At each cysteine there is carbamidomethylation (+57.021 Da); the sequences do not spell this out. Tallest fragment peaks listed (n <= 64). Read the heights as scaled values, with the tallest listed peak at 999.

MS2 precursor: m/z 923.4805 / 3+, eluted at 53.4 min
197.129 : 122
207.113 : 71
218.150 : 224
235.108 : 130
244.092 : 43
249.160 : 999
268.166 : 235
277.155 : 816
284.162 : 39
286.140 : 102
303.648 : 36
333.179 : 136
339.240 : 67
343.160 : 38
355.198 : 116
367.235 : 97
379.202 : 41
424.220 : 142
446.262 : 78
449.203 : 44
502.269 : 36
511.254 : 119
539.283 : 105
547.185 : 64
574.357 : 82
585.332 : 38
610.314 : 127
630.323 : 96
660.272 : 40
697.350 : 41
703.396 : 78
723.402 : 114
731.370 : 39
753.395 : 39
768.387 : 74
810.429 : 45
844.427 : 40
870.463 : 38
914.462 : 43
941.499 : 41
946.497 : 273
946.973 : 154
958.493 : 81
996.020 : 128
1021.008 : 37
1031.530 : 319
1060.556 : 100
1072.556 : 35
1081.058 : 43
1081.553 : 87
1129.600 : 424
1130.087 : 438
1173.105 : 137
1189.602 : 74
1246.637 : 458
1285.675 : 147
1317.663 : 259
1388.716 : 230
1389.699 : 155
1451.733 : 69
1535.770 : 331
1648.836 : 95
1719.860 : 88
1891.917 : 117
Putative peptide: no peptide assigned
Precursor neutral mass: 2767.420 Da

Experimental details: This sample is of Burkholderia sp. H5.7(2011) origin. Proteolysis: trypsin. Instrument: Q Exactive.